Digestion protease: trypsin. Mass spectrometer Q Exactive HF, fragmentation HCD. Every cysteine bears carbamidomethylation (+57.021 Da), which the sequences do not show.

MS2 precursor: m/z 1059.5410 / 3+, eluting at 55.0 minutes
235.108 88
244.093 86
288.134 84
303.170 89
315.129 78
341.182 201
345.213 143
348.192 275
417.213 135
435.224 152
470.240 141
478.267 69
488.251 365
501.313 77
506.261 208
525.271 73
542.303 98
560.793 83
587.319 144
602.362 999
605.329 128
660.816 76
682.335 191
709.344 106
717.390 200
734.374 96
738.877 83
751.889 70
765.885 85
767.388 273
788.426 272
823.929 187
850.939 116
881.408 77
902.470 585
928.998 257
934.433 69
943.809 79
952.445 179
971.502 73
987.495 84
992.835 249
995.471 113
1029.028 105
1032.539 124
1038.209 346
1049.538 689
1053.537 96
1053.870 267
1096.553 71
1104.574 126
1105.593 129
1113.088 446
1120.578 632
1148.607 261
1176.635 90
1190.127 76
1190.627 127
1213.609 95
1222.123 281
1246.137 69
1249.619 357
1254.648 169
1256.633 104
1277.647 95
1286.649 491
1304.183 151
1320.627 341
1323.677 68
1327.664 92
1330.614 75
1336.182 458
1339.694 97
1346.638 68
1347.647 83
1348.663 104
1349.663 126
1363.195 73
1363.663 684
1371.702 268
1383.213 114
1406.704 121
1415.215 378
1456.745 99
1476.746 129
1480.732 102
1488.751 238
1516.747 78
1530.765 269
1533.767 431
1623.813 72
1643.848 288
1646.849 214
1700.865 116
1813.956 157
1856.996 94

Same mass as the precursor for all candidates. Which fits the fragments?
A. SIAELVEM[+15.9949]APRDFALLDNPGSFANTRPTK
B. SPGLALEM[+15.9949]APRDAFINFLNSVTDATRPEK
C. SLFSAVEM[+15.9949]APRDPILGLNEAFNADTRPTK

It's C: SLFSAVEM[+15.9949]APRDPILGLNEAFNADTRPTK. Totals of matched b and y ions: 5 for A, 0 for B and 46 for C.

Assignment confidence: very strong
Peak assignments: y3+ 345.213, y4+ 501.313, y5+ 602.362, y6+ 717.390, y7+ 788.426, y8+ 902.470, y9+ 1049.538, y9++ 525.271, y10+ 1120.578, y10++ 560.793, y11+ 1249.619, y12+ 1363.663, y12++ 682.335, y13+ 1476.746, y13++ 738.877, y14+ 1533.767, y14++ 767.388, y15+ 1646.849, y15++ 823.929, y17+ 1856.996, y17++ 928.998, y20++ 1113.088, y21++ 1148.607, y22++ 1222.123, y23++ 1286.649, y24++ 1336.182, y25++ 1371.702, y26++ 1415.215, y26+++ 943.809, y27++ 1488.751, y27+++ 992.835, b3+ 348.192, b4+ 435.224, b5+ 506.261, b6+ 605.329, b7+ 734.374, b8+ 881.408, b9+ 952.445, b12+ 1320.627, b12++ 660.816, b13++ 709.344, b14+ 1530.765, b14++ 765.885, b15+ 1643.848, b16+ 1700.865, b16++ 850.939, b17+ 1813.956, b19++ 1029.028, y12-NH3+ 1346.638, y14-NH3+ 1516.747, y20-NH3++ 1104.574, y22-CH4SO++ 1190.127, y22-NH3++ 1213.609, y23-CH4SO++ 1254.648, y23-H2O++ 1277.647, y24-CH4SO++ 1304.183, y24-NH3++ 1327.664, y25-CH4SO++ 1339.694, y25-NH3++ 1363.195, y26-CH4SO++ 1383.213, y26-NH3++ 1406.704, y27-CH4SO++ 1456.745, b4-H2O+ 417.213, b5-H2O+ 488.251, b6-H2O+ 587.319, b9-H2O+ 934.433, b12-CH4SO+ 1256.633, a5+ 478.267, prec-CH4SO+++ 1038.209, prec-H2O+++ 1053.537, prec-NH3+++ 1053.870, internal FS 235.108, internal NE 244.093, internal NEA 315.129, internal DTRP 470.240, y22-CH4SO++ iso1 1190.627, y12-NH3+ iso1 1347.647